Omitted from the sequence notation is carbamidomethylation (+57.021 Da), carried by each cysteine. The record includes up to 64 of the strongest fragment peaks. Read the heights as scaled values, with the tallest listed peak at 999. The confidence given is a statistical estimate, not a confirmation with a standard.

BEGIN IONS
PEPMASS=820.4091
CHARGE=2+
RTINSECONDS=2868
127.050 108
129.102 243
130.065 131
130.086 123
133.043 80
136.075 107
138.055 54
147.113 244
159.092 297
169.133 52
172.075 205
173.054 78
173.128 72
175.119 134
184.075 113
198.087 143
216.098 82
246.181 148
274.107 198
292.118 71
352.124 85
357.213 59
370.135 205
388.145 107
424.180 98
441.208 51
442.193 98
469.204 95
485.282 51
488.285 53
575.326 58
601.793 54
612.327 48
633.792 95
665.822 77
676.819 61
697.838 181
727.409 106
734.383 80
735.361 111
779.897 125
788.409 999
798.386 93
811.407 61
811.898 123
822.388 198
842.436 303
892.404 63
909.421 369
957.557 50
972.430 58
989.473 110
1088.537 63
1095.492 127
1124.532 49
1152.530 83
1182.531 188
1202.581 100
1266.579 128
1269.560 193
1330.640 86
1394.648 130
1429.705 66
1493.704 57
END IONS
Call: LSQRLEDM[+15.9949]YNQVK
Reliability: 99%
PTMs: oxidation on M8; Theoretical neutral mass: 1638.8036 Da; Intensity explained: 46%; Backbone bonds with an ion: 8 of 12; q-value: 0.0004; Source protein: Apolipoprotein A-I (LOC127362115, A0A8P4GDQ8); Taxon: Dicentrarchus labrax; Specificity: one end was not made by the enzyme; Stretches of unproven order: L1-R4, L5-E6
Annotated peaks:
  147.113 y1
  246.181 y2
  488.285 y4
  798.386 y6
  485.282 b4
  727.409 b6
  842.436 b7
  989.473 b8
  1152.530 b9
  1266.579 b10
  633.792 b10 2+
  1394.648 b11
  1493.704 b12
  129.102 y1-H2O
  130.086 y1-NH3
  357.213 y3-NH3
  734.383 y6-CH4SO
  1088.537 b9-CH4SO
  1202.581 b10-CH4SO
  1330.640 b11-CH4SO
  1429.705 b12-CH4SO
  173.128 a2
  788.409 prec-CH4SO 2+
  811.407 prec-H2O 2+
  811.898 prec-NH3 2+
  136.075 Y immonium

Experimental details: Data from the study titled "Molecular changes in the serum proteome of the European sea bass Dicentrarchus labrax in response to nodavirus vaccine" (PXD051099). Source organism: Dicentrarchus labrax. Experimental condition: material: blood serum. The enzyme used for digestion was trypsin. Spectra from Orbitrap Exploris 480.